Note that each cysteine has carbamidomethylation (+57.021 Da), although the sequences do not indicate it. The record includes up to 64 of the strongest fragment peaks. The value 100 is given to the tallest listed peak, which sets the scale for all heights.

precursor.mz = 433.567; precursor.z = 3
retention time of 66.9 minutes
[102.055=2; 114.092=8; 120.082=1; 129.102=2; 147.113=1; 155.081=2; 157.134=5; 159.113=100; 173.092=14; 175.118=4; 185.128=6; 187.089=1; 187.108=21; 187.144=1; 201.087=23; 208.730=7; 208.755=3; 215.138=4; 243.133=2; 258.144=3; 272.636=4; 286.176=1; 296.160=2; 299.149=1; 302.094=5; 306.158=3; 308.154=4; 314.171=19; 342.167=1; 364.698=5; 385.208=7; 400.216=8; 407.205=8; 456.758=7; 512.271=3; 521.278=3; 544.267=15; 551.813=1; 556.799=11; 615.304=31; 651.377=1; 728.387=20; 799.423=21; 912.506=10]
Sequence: SVAELALAHTMR (99%)
Mods: none
Theoretical neutral mass: 1297.6813 Da
Matched intensity: 91%
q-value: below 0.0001
Protein match: Lactate dehydrogenase (BSQ49_02390, A0A3Q8CBB8)
Protein positions: 104-115
Peak identities:
[102.055=2 (imm E); 114.092=8 (n/a); 120.082=1 (n/a); 129.102=2 (n/a); 147.113=1 (n/a); 155.081=2 (n/a); 157.134=5 (int LA-CO); 159.113=100 (a2); 173.092=14 (int AE-CO); 175.118=4 (y1); 185.128=6 (int LA); 187.089=1 (n/a); 187.108=21 (b2); 187.144=1 (n/a); 201.087=23 (int AE); 208.730=7 (n/a); 208.755=3 (n/a); 215.138=4 (int EL-CO); 243.133=2 (int EL); 258.144=3 (b3); 272.636=4 (y4(2+)); 286.176=1 (n/a); 296.160=2 (int AEL-H2O); 299.149=1 (y5-H2O(2+)); 302.094=5 (n/a); 306.158=3 (y2); 308.154=4 (y5(2+)); 314.171=19 (int AEL); 342.167=1 (n/a); 364.698=5 (y6(2+)); 385.208=7 (int AELA); 400.216=8 (y7(2+)); 407.205=8 (y3); 456.758=7 (y8(2+)); 512.271=3 (y9-H2O(2+)); 521.278=3 (y9(2+)); 544.267=15 (y4); 551.813=1 (n/a); 556.799=11 (y10(2+)); 615.304=31 (y5); 651.377=1 (n/a); 728.387=20 (y6); 799.423=21 (y7); 912.506=10 (y8)]

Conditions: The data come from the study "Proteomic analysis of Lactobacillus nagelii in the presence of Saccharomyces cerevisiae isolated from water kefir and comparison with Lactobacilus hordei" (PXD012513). Experimental condition: organism: Liquorilactobacillus hordei; strain: TMW 1.1822; material: whole culture cells; treatment: none (single culture); time: 10 hour; medium: water kefir medium. Cleavage enzyme: trypsin. Data were collected with HCD fragmentation on Q Exactive HF.